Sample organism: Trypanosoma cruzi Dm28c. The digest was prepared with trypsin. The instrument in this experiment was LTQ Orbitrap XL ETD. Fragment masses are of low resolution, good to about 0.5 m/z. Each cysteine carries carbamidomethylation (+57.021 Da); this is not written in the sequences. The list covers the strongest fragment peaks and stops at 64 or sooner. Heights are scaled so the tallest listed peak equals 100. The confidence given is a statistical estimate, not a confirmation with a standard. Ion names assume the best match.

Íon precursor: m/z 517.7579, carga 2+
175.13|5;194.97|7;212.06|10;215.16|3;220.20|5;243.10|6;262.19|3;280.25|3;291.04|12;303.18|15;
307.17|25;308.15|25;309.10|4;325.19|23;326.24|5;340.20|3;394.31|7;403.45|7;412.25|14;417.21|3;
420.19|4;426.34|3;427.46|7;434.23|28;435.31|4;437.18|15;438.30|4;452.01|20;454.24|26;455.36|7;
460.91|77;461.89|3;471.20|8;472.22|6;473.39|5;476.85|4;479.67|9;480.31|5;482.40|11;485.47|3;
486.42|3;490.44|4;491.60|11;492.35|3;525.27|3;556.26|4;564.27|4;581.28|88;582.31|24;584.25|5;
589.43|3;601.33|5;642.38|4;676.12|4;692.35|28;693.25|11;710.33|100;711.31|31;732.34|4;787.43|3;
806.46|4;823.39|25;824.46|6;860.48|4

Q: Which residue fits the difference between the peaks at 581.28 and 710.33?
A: The gap is 129.05, which matches glutamate (E), residue mass 129.04.

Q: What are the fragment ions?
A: 175.13 (y1 +R) | 303.18 (y2 +Q) | 434.23 (y3 +M) | 581.28 (y4 +F) | 710.33 (y5 +E) | 823.39 (y6 +L) | 412.25 (y6++) | 460.91 (y7++ +P) | 212.06 (b2 +NP) | 325.19 (b3 +L) | 454.24 (b4 +E) | 601.33 (b5 +F) | 732.34 (b6 +M) | 860.48 (b7 +Q) | 417.21 (y3-NH3) | 564.27 (y4-NH3) | 692.35 (y5-H2O) | 806.46 (y6-NH3) | 307.17 (b3-H2O) | 437.18 (b4-NH3) | 584.25 (b5-NH3) | 435.31 (y3 iso1) | 438.30 (b4-NH3 iso1) | 455.36 (b4 iso1) | 582.31 (y4 iso1) | 693.25 (y5-H2O iso1) | 711.31 (y5 iso1) | 824.46 (y6 iso1)

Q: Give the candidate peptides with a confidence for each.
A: NPLEFMQR (prob. 99%)

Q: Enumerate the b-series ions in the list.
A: b2, b3, b4, b5, b6 and b7.

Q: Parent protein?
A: Sterol 14-alpha demethylase (CYP51, Q7Z1V1), residues 51 to 58.

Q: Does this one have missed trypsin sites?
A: It has none.